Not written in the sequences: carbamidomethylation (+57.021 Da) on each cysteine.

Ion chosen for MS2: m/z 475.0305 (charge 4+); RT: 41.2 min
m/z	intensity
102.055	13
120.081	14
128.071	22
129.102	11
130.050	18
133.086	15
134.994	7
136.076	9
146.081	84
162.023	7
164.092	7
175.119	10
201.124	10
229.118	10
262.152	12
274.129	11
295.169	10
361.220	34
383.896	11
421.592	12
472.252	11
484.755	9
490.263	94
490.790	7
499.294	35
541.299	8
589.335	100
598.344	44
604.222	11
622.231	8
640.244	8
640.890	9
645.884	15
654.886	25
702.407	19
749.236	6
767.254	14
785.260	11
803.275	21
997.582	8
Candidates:
* TRKVPQVSTPTLVEVSR - 0.90
Mods: none
Chemical formula: C82H145N25O26
Theoretical neutral mass: 1896.0793 Da
Backbone bonds with an ion: 7 of 16
Protein match: Albumin (ALB, P02769)
Location: 435-451
Order taken from the database: T1-T9, P10-T11
Peak identities: immonium E (102.055) | y1 (175.119) | int(VE-CO) (201.124) | int(VE) (229.118) | y2 (262.152) | y5++ (295.169) | y3 (361.220) | y4-H2O (472.252) | y4 (490.263) | b9++ (499.294) | y5 (589.335) | b11++ (598.344) | b12-H2O++ (645.884) | b12++ (654.886) | b9 (997.582)

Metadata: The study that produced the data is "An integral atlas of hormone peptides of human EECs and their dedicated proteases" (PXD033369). Sample origin: Homo sapiens. Recorded for this sample: genotype: CPE knockout. Measurement was carried out with no protease digestion. What were the spectra measured on? Orbitrap Exploris 480.